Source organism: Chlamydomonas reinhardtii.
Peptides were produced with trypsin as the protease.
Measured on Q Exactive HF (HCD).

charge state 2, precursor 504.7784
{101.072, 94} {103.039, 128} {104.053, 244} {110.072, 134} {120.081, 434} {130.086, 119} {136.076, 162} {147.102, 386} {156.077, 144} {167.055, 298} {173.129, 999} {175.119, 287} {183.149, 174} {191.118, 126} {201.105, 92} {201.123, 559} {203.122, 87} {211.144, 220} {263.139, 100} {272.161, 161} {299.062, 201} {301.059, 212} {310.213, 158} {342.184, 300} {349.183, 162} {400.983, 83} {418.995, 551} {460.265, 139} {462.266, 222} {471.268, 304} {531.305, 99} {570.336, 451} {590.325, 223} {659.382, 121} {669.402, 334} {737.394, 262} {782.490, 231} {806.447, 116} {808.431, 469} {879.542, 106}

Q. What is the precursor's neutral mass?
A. 1007.542 Da, obtained as 2 × (m/z − 1.00728).

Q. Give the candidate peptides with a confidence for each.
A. SLAFQLSSR
ID confidence: 99%

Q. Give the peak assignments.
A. {"immonium Q": 101.072, "immonium F": 120.081, "a2": 173.129, "y1": 175.119, "b2": 201.123, "b3": 272.161, "y3": 349.183, "y4": 462.266, "y5": 590.325, "y6": 737.394, "y7": 808.431}

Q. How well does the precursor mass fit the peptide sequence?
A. From the calculated m/z, 504.7773, an error of +2.2 ppm follows.

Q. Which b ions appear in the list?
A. b2 and b3.

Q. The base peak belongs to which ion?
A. Assignment for m/z 173.129: a2, i.e. the first 2 residues (SL), charge 1+, minus CO.

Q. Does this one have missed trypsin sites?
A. None.